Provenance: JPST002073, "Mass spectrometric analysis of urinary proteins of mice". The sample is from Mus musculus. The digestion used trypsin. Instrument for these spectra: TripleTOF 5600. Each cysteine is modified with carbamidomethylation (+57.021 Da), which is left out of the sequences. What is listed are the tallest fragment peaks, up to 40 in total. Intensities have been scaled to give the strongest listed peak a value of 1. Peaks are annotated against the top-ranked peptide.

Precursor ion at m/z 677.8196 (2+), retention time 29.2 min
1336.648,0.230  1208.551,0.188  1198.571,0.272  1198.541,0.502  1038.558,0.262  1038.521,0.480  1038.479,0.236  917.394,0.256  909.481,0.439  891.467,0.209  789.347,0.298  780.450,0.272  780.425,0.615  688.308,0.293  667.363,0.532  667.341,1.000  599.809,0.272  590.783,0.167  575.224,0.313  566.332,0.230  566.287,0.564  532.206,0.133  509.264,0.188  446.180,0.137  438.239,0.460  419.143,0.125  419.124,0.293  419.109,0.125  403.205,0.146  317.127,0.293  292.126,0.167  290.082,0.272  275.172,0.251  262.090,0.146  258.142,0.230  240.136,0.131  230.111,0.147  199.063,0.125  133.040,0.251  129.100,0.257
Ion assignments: 275.172 -> y(2)+, 438.239 -> y(3)+, 509.264 -> y(4)+, 566.287 -> y(5)+, 667.341 -> y(6)+, 780.425 -> y(7)+, 909.481 -> y(8)+, 1038.521 -> y(9)+, 1198.541 -> y(10)+, 317.127 -> b(3)+, 575.224 -> b(5)+, 688.308 -> b(6)+, 789.347 -> b(7)+, 917.394 -> b(9)+, 258.142 -> y(2)-NH3+, 891.467 -> y(8)-H2O+, 129.100 -> a(2)+, 290.082 -> CE internal, 419.124 -> CEE internal, 532.206 -> CEEI internal
Rank 1: GVCEEITGAYQK
Certainty: very strong
Close rivals: n/a
Modifications: only the fixed ones; Chemical formula: C57H91N15O21S; Theoretical neutral mass: 1353.6235 Da; Precursor error: +0.9 ppm; Matched intensity: 64%; Backbone bonds with an ion: 9 of 11; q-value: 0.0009; Protein: Protein AMBP (Ambp, Q07456); Location: 88-99; Observed mass: 1353.625 Da; Order not fixed by the main ion series: G1-V2, Q11-K12